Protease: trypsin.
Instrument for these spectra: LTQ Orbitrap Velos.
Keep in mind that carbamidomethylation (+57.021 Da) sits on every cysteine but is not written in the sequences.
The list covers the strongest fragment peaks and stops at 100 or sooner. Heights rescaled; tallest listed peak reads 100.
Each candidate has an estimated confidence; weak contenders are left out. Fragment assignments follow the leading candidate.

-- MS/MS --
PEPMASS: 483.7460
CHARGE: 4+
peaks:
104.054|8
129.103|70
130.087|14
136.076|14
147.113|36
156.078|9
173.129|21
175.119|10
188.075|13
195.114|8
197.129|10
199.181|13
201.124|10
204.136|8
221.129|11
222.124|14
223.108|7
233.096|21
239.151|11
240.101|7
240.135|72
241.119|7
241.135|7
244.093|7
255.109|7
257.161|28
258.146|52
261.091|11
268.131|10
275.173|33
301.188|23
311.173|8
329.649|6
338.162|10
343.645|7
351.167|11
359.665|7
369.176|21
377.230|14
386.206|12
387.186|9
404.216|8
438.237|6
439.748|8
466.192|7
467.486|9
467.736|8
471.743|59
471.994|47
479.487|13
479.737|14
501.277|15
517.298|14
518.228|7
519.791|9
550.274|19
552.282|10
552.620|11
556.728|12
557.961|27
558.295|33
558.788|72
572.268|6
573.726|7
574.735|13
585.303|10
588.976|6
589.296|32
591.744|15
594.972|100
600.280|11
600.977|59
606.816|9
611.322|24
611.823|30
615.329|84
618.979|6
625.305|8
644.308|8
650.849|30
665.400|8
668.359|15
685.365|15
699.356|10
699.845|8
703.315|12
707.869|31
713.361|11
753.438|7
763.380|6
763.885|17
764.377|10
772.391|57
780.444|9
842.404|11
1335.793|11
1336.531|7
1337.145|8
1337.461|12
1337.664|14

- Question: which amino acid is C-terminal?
  Lysine, i.e. K.

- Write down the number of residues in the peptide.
  The peptide has 16 residues.

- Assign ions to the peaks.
  147.113 y1 +K
275.173 y2 +Q
404.216 y3 +E
517.298 y4 +L
501.277 y8 2+
558.788 y9 2+ +D
615.329 y10 2+ +L
650.849 y11 2+ +A
707.869 y12 2+ +N
772.391 y13 2+ +E
557.961 y14 3+ +K
600.977 y15 3+ +E
261.091 b2 +ME
518.228 b4 +KE
703.315 b6 +NA
644.308 b11 2+
129.103 y1-H2O
130.087 y1-NH3
257.161 y2-H2O
258.146 y2-NH3
386.206 y3-H2O
387.186 y3-NH3
550.274 y9-NH3 2+
606.816 y10-NH3 2+
699.356 y12-NH3 2+
763.380 y13-H2O 2+
763.885 y13-NH3 2+
343.645 b6-NH3 2+
233.096 a2
479.487 p-NH3 4+
104.054 Imm-M
479.737 p-NH3 4+ isotope
558.295 y14 3+ isotope

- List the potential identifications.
  #1 MEKENALDRAEQLEQK 99%

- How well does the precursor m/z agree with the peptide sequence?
  The expected m/z is 483.7427, making the error +6.7 ppm.